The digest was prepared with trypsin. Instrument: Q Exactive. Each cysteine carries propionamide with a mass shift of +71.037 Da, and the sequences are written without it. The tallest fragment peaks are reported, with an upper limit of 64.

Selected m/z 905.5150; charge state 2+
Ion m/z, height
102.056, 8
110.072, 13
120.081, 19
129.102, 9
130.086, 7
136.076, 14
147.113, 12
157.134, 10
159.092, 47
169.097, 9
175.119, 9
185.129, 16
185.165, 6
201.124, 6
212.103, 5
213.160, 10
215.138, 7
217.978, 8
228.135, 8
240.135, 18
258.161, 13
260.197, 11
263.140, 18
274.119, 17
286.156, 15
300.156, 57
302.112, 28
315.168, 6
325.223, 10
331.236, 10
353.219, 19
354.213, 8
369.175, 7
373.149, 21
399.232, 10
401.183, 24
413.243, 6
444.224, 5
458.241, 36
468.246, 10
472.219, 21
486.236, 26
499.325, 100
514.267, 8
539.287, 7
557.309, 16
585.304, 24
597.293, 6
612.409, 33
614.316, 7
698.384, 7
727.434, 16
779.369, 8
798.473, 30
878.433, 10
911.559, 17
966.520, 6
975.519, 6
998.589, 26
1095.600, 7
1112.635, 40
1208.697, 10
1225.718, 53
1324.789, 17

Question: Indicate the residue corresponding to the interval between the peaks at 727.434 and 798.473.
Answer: The residue matching the gap of 71.039 is alanine (A), residue mass 71.037.

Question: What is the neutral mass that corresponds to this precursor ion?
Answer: The neutral mass is 1809.015 Da, from (m/z − 1.00728) × 2.

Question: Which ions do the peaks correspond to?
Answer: y1 +K at 147.113 | y2 +I at 260.197 | y3 +A at 331.236 | y5 +PA at 499.325 | y6 +L at 612.409 | y7 +D at 727.434 | y8 +A at 798.473 | y9 +L at 911.559 | y10 +S at 998.589 | y11 +N at 1112.635 | y12 +L at 1225.718 | y13 +V at 1324.789 | b2 +LA at 185.129 | b3 +D at 300.156 | b4 +W at 486.236 | b5 +V at 585.304 | b6 +L at 698.384 | y1-H2O at 129.102 | y1-NH3 at 130.086 | y11-NH3 at 1095.600 | y12-NH3 at 1208.697 | a2 at 157.134 | a4 at 458.241 | a5 at 557.309 | PA internal at 169.097 | VL-CO internal at 185.165 | SL internal at 201.124 | VL internal at 213.160 | LN internal at 228.135 | PAA internal at 240.135 | WV-CO internal at 258.161 | DW-CO internal at 274.119 | WV internal at 286.156 | DW internal at 302.112 | LNS internal at 315.168 | LPAA internal at 353.219 | ADW internal at 373.149 | DWV internal at 401.183 | LADL internal at 413.243 | ADWV internal at 472.219 | DWVL internal at 514.267 | imm W at 159.092

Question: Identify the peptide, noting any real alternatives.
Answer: LADWVLNSLADLPAAIK
ID confidence: 99%

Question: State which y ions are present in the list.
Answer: y1, y2, y3, y5, y6, y7, y8, y9, y10, y11, y12 and y13.

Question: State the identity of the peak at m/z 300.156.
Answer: It is b3 at m/z 300.156: the first 3 residues (LAD), charge 1+.